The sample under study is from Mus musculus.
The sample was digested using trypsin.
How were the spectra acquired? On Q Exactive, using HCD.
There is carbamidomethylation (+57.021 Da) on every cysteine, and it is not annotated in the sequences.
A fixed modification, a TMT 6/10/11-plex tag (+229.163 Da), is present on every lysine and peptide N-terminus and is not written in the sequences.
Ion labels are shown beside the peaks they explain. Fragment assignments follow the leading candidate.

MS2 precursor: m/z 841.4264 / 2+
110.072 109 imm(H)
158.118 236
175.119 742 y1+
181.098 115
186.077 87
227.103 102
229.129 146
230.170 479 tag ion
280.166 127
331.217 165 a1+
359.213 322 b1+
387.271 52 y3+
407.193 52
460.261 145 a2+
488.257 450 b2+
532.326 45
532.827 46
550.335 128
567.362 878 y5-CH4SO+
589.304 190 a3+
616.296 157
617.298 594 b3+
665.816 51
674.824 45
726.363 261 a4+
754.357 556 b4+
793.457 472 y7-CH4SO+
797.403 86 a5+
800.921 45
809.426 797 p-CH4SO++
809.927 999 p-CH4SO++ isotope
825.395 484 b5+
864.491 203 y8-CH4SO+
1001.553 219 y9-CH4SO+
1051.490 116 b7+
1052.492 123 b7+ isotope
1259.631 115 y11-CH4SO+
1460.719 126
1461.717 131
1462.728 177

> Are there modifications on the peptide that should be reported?
Yes - oxidation on M9.

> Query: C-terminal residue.
R, arginine.

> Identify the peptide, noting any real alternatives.
EEEHAPEPM[Oxidation]VLR 99%

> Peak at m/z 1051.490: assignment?
m/z 1051.490 is b7+: the first 7 residues (EEEHAPE), charge 1+.

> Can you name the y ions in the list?
y1 and y3.